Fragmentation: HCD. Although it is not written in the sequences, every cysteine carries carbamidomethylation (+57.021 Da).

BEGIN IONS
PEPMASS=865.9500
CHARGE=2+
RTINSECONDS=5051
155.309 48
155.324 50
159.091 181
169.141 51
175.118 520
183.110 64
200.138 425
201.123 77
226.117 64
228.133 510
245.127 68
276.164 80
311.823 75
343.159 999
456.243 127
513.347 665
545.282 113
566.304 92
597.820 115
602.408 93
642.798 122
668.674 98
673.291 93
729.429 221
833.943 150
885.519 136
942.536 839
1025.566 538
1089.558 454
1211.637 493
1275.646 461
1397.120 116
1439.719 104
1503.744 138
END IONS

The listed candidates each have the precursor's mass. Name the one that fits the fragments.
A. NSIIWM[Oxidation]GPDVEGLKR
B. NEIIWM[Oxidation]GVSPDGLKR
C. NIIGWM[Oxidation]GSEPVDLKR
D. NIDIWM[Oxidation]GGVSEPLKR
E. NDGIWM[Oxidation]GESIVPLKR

D, namely NIDIWM[Oxidation]GGVSEPLKR.

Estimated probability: 99%
Fragment assignments: 159.09 W immonium, 175.12 y1, 200.14 a2, 228.13 b2, 343.16 b3, 456.24 b4, 513.35 y4, 545.28 y10++, 729.43 y6, 833.94 parent-CH4SO++, 885.52 y8, 942.54 y9, 1025.57 y10-CH4SO, 1089.56 y10, 1275.65 y11, 1503.74 y13